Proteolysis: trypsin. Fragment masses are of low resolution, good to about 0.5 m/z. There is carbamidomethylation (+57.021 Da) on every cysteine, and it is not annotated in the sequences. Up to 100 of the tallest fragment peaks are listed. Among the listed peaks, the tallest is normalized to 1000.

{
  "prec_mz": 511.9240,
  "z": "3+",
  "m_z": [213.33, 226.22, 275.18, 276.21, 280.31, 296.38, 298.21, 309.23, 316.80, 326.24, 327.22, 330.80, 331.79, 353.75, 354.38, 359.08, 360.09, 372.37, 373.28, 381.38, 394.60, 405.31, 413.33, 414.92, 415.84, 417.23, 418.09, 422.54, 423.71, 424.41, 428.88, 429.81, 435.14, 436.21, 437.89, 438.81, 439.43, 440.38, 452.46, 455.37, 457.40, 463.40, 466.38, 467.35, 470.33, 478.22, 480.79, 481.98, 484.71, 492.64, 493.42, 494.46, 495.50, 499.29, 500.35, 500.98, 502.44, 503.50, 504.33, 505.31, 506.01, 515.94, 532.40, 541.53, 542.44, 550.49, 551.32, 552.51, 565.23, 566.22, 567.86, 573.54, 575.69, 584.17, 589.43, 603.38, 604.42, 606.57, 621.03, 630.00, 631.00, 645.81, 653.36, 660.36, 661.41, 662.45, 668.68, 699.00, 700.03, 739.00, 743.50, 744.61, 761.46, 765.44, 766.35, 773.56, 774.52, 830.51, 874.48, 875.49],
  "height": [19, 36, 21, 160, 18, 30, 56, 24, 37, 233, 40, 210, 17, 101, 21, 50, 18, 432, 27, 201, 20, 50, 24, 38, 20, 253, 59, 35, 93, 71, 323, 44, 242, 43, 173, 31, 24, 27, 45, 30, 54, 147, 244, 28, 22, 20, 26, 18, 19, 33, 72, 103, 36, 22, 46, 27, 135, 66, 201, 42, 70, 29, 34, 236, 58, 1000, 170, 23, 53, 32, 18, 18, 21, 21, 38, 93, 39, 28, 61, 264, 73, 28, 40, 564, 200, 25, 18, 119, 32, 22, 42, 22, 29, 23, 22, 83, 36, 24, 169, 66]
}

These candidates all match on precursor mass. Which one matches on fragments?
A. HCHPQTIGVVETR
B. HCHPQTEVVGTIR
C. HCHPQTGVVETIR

Option A.

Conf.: 99%
Peaks accounted for:
y2	276.21
y3	405.31
y4	504.33
y5	603.38
y6	660.36
y7	773.56
y10²⁺	550.49
y12²⁺	699.00
b2	298.21
b3	435.14
b6²⁺	381.38
b11²⁺	630.00
y10-H2O²⁺	541.53
b3-H2O	417.23
b6-H2O²⁺	372.37
y6²⁺ or b5²⁺	330.80
b7-H2O²⁺ or y8-H2O²⁺	428.88
y8²⁺ or b7²⁺	437.89
b8²⁺ or y12³⁺	466.38
y8 or b7	874.48
b3-H2O M+1	418.09
b3 M+1	436.21
y4 M+1	505.31
y5 M+1	604.42
y6 M+1	661.41
y7 M+1	774.52